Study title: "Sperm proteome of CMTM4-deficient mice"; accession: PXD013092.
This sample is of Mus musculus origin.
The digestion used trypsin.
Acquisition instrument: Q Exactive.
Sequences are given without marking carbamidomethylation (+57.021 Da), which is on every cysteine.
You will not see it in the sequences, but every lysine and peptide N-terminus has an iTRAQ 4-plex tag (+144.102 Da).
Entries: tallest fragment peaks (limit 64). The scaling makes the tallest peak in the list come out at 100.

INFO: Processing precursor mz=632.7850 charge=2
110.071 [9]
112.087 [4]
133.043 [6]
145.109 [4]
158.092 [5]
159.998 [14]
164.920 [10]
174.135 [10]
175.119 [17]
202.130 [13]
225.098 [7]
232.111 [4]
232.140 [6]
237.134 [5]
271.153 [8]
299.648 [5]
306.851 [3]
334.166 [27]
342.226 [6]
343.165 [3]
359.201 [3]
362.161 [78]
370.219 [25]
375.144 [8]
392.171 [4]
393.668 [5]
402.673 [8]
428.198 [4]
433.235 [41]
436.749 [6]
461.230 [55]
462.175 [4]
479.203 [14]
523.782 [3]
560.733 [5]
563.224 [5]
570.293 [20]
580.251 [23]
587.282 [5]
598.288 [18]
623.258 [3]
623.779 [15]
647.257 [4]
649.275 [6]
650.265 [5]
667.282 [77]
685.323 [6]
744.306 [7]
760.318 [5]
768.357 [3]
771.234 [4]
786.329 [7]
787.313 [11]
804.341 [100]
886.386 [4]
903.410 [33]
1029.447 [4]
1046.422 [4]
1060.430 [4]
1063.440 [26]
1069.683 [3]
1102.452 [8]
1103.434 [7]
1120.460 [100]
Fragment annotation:
y1	175.119
y2	232.140
y3	392.171
y4	479.203
y5	580.251
y6	667.282
y7	804.341
y7++	402.673
y8	903.410
y9	1063.440
b1	202.130
b2	362.161
b3	461.230
b4	598.288
b5	685.323
b5++	343.165
y1-NH3	158.092
y3-NH3	375.144
y4-NH3	462.175
y5-NH3	563.224
y6-H2O	649.275
y7-H2O	786.329
y7-NH3	787.313
y7-H2O++	393.668
y8-NH3	886.386
y9-NH3	1046.422
b6-H2O	768.357
b7-H2O++	428.198
a1	174.135
a2	334.166
a3	433.235
a4	570.293
prec-H2O++	623.779
int. HS	225.098
int. VH	237.134
immonium H	110.071
immonium R-NH3	112.087
immonium C(cam)	133.043
cleaved tag	145.109
Candidate: GCVHSTSCGR
Estimated confidence: confident, 99%
PTMs: only the fixed ones; Elemental formula: C45[13C]3H81N18[15N]O17S2; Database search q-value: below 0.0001; Protein match: Sperm acrosome membrane-associated protein 4 (Spaca4, Q80ZQ0); Taxon: Mus musculus